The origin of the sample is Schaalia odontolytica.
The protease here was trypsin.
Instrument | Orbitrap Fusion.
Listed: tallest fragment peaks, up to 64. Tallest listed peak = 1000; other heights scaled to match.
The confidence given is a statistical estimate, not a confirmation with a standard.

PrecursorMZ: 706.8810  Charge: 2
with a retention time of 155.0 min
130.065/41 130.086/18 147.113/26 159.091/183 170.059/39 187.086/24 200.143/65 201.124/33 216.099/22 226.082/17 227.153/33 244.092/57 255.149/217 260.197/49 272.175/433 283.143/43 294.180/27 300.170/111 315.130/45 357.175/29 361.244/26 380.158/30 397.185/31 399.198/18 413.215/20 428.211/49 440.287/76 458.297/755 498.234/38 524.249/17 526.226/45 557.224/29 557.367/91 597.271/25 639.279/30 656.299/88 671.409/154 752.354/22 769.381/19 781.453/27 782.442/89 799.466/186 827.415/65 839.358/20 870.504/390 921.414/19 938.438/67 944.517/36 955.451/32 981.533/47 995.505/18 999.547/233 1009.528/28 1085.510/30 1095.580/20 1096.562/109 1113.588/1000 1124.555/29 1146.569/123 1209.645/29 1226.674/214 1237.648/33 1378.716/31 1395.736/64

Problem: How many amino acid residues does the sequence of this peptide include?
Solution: Its length is 12 residues.

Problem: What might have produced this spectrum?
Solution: WLNEAQNVPTLK
Conf.: confident
Could also be: none close

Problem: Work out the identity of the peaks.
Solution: 130.086 = y1-NH3+, 147.113 = y1+, 159.091 = Imm-W, 216.099 = NE-CO internal, 226.082 = NE-H2O internal, 244.092 = NE internal, 260.197 = y2+, 272.175 = a2+, 300.170 = b2+, 315.130 = NEA internal, 357.175 = LNE internal, 361.244 = y3+, 397.185 = b3-NH3+, 413.215 = AQNV internal, 428.211 = LNEA internal, 440.287 = y4-H2O+, 458.297 = y4+, 526.226 = b4-NH3+, 557.367 = y5+, 597.271 = b5-NH3+, 671.409 = y6+, 781.453 = y7-H2O+, 782.442 = y7-NH3+, 799.466 = y7+, 870.504 = y8+, 938.438 = b8-NH3+, 981.533 = y9-H2O+, 999.547 = y9+, 1095.580 = y10-H2O+, 1096.562 = y10-NH3+, 1113.588 = y10+, 1209.645 = y11-NH3+, 1226.674 = y11+

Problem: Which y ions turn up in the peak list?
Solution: y1, y2, y3, y4, y5, y6, y7, y8, y9, y10 and y11.

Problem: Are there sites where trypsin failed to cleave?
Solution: It has none.

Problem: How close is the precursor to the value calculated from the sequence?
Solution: The calculated m/z comes out at 706.8803, for an error of +1.0 ppm.